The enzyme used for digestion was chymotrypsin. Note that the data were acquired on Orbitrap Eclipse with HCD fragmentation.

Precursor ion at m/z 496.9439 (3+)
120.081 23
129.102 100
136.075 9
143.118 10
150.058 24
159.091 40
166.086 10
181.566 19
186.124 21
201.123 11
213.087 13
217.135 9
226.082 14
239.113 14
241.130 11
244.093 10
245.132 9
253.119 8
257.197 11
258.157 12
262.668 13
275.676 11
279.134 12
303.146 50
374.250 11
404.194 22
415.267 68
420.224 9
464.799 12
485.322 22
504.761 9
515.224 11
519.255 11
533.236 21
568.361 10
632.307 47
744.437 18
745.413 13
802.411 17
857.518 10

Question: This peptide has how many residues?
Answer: The peptide is 13 residues long.

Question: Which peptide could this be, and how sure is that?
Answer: TRVKTTGIVETHF, almost certain, 99%

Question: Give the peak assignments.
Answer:
| m/z | ion |
|---|---|
| 120.081 | imm(F) |
| 166.086 | y1 |
| 241.130 | b2-NH3 |
| 258.157 | b2 |
| 303.146 | y2 |
| 404.194 | y3 |
| 485.322 | b4 |
| 515.224 | y4-H2O |
| 533.236 | y4 |
| 568.361 | b5-H2O |
| 632.307 | y5 |
| 744.437 | b7 |
| 802.411 | y7 |
| 857.518 | b8 |

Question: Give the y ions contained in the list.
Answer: y1, y2, y3, y4, y5 and y7.

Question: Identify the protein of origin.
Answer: Guanine nucleotide-binding protein G(i) subunit alpha-3 (GNAI3, P08754), residues 177 to 189; it is shared, with other genes numbering 3.

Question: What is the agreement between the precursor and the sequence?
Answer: Calc. m/z 496.9438, error +0.2 ppm.